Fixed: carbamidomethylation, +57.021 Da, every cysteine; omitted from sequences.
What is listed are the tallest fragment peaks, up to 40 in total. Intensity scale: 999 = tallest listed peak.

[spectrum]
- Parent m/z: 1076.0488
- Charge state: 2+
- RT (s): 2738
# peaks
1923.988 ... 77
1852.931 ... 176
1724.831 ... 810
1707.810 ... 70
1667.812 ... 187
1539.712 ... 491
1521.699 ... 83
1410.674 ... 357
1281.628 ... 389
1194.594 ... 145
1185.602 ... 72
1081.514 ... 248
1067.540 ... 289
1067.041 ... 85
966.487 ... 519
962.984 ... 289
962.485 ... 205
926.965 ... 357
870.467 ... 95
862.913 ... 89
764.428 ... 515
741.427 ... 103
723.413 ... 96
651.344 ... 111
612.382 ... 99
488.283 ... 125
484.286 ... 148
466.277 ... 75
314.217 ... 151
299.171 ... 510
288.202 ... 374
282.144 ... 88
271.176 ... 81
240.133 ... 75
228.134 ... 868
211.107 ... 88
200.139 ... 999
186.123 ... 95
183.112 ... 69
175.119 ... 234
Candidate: NLAKGKEESLDSDLYAELR
Conf.: confident
Modifications: none | Mass error: -1.2 ppm | Share of listed intensity explained: 98% | Cleavages seen: 15 of 18 | From protein: Platelet basic protein (PPBP, P02775) | Organism: Homo sapiens | Neutral mass: 2150.083 Da | Order taken from the database: N1-L2, S12-D13, A16-E17
Matched peaks: a(2) = 200.139, b(2) = 228.134, y(15) = 1724.831, y(8) = 966.487, y(6) = 764.428, b(3) = 299.171, y(13) = 1539.712, y(11) = 1281.628, y(2) = 288.202, y(16)++ = 926.965, y(12) = 1410.674, p-NH3++ = 1067.540, y(17)++ iso1 = 962.984, y(9) = 1081.514, y(1) = 175.119, y(17)++ = 962.485, y(14) = 1667.812, y(16) = 1852.931, int. KGK = 314.217, b(5) = 484.286, y(10) = 1194.594, y(4) = 488.283, y(5) = 651.344, b(7) = 741.427, b(6) = 612.382, b(7)-H2O = 723.413, b(8) = 870.467, int. KG = 186.123, y(15)++ = 862.913, b(3)-NH3 = 282.144, b(2)-NH3 = 211.107, p-H2O++ = 1067.041, y(13)-H2O = 1521.699, a(3) = 271.176, b(5)-H2O = 466.277, b(11) = 1185.602, y(15)-NH3 = 1707.810

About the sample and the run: Organism: Homo sapiens. Sample details: clinical group: rheumatoid arthritis; material: CD14+ monocytes; method: LC-MS/MS Q Exactive. The protease here was trypsin. Ions fragmented via HCD.